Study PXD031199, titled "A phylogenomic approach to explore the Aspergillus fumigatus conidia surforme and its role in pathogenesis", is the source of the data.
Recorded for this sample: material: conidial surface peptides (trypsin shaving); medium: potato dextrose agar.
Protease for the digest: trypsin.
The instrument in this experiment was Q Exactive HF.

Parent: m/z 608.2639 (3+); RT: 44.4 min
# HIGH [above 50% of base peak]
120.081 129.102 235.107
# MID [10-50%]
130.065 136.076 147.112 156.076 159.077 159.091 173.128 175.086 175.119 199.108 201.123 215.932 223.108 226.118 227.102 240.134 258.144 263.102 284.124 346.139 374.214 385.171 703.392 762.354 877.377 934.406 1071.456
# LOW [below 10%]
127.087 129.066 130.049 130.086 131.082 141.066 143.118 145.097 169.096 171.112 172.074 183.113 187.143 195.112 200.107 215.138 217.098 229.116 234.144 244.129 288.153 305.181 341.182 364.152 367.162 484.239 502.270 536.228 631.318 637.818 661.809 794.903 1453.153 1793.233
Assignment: DFTVSAMHGDMEQAQR (prob. 99%)
Modified residues: none
Calculated mass: 1821.7774 Da
Intensity explained: 41%
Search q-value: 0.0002
Observed mass: 1821.770 Da
Order not shown by the fragments: D1-F2, V4-M7, A14-Q15
Interpreted peaks: y1 +R (175.119) | y3 +AQ (374.214) | y4 +Q (502.270) | y5 +E (631.318) | y6 +M (762.354) | y7 +D (877.377) | y8 +G (934.406) | y9 +H (1071.456) | y9(2+) (536.228) | b2 +DF (263.102) | b3 +T (364.152) | b3-H2O (346.139) | a2 (235.107) | internal VSA-H2O (240.134) | internal VSA (258.144) | internal TVS (288.153) | immonium F (120.081)